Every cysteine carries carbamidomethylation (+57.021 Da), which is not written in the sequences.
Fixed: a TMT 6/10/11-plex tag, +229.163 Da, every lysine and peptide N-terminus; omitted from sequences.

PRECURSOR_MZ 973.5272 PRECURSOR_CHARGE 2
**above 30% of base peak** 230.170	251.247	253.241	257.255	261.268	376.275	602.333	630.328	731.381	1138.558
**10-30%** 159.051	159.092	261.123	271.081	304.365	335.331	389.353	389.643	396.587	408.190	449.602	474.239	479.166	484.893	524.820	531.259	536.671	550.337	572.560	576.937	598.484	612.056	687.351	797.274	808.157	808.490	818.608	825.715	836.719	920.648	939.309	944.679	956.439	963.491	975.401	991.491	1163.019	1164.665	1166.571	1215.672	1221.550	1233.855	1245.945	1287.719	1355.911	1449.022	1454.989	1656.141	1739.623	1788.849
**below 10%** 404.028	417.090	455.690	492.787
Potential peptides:
- EDGVTPYFWFVK	confident, 99%
Chemical formula: C90[13C]8H138N16[15N]2O23; Precursor mass error: +0.4 ppm; Backbone bonds with an ion: 7 of 11; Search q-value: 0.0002; Precursor neutral mass: 1945.040 Da
Assignments:
W immonium 159.092
cleaved tag 230.170
y1 376.275
internal PYF 408.190
b2 474.239
b3 531.259
a4 602.333
b4 630.328
b5 731.381
y4 808.490
a7 963.491
b7 991.491
b8 1138.558
y7 1215.672

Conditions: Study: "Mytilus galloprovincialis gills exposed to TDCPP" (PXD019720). Sample from Mytilus galloprovincialis. The sample: run type: fraction series; material: gills; mixed conditions: control, solvent control (acetone) and TDCPP 10 µg/L at 7 and 28 days; extract: high pH reversed-phase peptide fraction; fraction: fraction 6. The digesting enzyme was trypsin. The peptides were measured on LTQ Orbitrap Elite.